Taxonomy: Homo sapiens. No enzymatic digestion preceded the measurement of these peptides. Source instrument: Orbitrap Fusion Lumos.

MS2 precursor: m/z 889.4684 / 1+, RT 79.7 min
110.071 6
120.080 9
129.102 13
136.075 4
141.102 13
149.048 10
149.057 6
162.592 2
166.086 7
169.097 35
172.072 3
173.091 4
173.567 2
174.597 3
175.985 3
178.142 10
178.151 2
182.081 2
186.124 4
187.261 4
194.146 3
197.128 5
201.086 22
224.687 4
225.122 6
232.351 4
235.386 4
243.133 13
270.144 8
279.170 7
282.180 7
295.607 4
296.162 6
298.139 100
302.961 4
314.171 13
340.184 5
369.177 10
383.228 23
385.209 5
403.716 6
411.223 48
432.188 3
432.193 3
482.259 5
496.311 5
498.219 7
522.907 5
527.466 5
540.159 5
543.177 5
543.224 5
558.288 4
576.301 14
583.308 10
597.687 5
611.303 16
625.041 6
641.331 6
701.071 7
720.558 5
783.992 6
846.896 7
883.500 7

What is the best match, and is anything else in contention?
AELPAELF
Conf.: 0.99
Lower-ranked matches: -

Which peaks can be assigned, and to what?
166.086 [y1+], 279.170 [y2+], 576.301 [y5+], 201.086 [b2+], 314.171 [b3+], 411.223 [b4+], 482.259 [b5+], 611.303 [b6+], 558.288 [y5-H2O+], 173.091 [a2+], 383.228 [a4+], 583.308 [a6+], 282.180 [internal LPA], 298.139 [internal PAE], 340.184 [internal ELP], 120.080 [F immonium]

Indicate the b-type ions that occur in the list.
b2, b3, b4, b5 and b6.

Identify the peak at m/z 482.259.
At m/z 482.259 the ion is b5+, which denotes the first 5 residues (AELPA), charge 1+.